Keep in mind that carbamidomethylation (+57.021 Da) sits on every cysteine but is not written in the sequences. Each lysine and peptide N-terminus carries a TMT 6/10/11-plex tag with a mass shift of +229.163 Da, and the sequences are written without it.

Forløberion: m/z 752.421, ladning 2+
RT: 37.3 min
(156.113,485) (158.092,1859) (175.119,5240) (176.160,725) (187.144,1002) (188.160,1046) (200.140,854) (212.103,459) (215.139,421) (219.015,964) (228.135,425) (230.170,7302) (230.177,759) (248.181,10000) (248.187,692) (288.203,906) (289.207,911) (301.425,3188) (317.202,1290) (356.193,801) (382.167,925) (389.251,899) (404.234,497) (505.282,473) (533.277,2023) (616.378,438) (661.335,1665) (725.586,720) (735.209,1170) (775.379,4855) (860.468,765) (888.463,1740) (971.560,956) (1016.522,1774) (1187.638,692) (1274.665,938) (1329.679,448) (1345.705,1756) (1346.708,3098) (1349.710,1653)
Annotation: y1 +R = 175.119, y2 +L = 288.203, y3 +T = 389.251, y5 +QV = 616.378, y8 +QNL = 971.560, y10 +SE = 1187.638, b1 +S = 317.202, b2 +S = 404.234, b3 +E = 533.277, b4 +Q = 661.335, b5 +N = 775.379, b6 +L = 888.463, b7 +Q = 1016.522, y1-NH3 = 158.092, a1 = 289.207, a3 = 505.282, a6 = 860.468, int QNL = 356.193, intact tag = 230.170
First choice: SSEQNLQVTLR - 0.99
Bond coverage: 10 of 10; Protein match: Pleckstrin homology domain-containing family M member 3 (Plekhm3, Q8BM47); Location: 460-470; Organism: Mus musculus

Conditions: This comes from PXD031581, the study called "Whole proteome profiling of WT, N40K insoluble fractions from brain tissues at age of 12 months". Sample organism: Mus musculus. The sample: run type: fraction series; material: hippocampus; time: 12 months of age; extract: RIPA-insoluble fraction (8 M urea, 2% SDS); tmt mix: wild type and N40K transgenic; fraction: 32. Protease: trypsin. Instrument: Q Exactive HF; fragmentation: HCD.